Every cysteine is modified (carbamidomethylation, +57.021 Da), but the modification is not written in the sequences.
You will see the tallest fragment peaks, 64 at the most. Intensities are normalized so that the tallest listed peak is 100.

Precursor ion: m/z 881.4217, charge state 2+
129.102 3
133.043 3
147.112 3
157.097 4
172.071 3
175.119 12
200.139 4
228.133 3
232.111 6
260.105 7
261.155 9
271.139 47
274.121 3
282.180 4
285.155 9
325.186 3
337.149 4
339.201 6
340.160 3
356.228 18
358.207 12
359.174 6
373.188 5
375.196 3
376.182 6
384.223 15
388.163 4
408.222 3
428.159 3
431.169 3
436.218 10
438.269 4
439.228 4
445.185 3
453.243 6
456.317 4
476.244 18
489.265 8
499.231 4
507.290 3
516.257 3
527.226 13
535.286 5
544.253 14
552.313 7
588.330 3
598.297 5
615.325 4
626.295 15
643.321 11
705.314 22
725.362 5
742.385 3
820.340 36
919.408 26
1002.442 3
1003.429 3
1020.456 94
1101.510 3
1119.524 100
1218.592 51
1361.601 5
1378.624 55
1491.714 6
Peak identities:
175.119 → y1 +R
375.196 → y3 +AE
476.244 → y4 +T
705.314 → y6 +ND
820.340 → y7 +D
919.408 → y8 +V
1020.456 → y9 +T
1119.524 → y10 +V
1218.592 → y11 +V
1378.624 → y12 +C
1491.714 → y13 +L
157.097 → b2 +VG
271.139 → b3 +N
384.223 → b4 +L
544.253 → b5 +C
643.321 → b6 +V
742.385 → b7 +V
1002.442 → y9-H2O
1003.429 → y9-NH3
1101.510 → y10-H2O
1361.601 → y12-NH3
527.226 → b5-NH3
626.295 → b6-NH3
725.362 → b7-NH3
129.102 → a2
356.228 → a4
516.257 → a5
615.325 → a6
172.071 → internal GN
200.139 → internal NL-CO
228.133 → internal NL
232.111 → internal CV-CO
260.105 → internal CV
274.121 → internal LC
285.155 → internal GNL
359.174 → internal CVV
373.188 → internal LCV
388.163 → internal NLC
445.185 → internal GNLC
133.043 → imm. C(cam)
Proposed peptides:
- VGNLCVVTVDNDTAER	0.99
Molecular formula: C71H120N22O28S | Calculated monoisotopic mass: 1760.8363 Da | Explained intensity: 84% | Precursor neutral mass: 1760.829 Da

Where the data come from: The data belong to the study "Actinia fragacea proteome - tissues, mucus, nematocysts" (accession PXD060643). Organism of origin: Actinia fragacea. Experimental condition: material: nematocysts; extract: SDT buffer protein extract, trypsin digest. The enzyme used for digestion was trypsin. Acquisition instrument: Q Exactive HF.